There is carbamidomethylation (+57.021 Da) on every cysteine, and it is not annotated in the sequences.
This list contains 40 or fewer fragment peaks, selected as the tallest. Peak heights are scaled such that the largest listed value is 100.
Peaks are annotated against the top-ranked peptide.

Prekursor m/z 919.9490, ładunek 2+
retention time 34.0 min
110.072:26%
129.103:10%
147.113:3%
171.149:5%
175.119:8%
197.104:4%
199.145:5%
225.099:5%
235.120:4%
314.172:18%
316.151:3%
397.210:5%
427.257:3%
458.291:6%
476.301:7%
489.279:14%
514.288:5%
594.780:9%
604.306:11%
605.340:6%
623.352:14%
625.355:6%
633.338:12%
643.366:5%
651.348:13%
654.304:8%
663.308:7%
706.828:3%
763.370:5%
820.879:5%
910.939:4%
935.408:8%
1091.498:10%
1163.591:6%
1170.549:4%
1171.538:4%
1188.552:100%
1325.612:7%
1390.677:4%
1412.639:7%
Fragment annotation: 175.119 -> y1 +R | 489.279 -> y4 +QVS | 604.306 -> y5 +D | 935.408 -> y8 +SED | 1091.498 -> y10 +GV | 1188.552 -> y11 +P | 594.780 -> y11++ | 1325.612 -> y12 +H | 663.308 -> y12++ | 1412.639 -> y13 +S | 706.828 -> y13++ | 763.370 -> y14++ +L | 820.879 -> y15++ +D | 199.145 -> b2 +VV | 314.172 -> b3 +D | 427.257 -> b4 +L | 514.288 -> b5 +S | 651.348 -> b6 +H | 1170.549 -> y11-H2O | 654.304 -> y12-H2O++ | 633.338 -> b6-H2O | 171.149 -> a2 | 623.352 -> a6 | 910.939 -> parent-H2O++ | 197.104 -> int(SH-CO) | 225.099 -> int(SH) | 235.120 -> int(HP) | 316.151 -> int(DLS) | 110.072 -> imm(H)
Top candidate: VVDLSHPGVSEDDQVSR (prob. 99%)
Molecular formula: C76H123N23O30; Precursor mass error: +1.5 ppm; Backbone bonds with an ion: 10 of 16; Protein match: UDP-glucose 6-dehydrogenase (UGDH, O60701); Order taken from the database: G8-V9, S10-D12, Q14-S16

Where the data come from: The biological source of the sample is Homo sapiens. Sample conditions: material: liver tissue; method: LC-MS/MS, Q Exactive HF. Ions fragmented via HCD.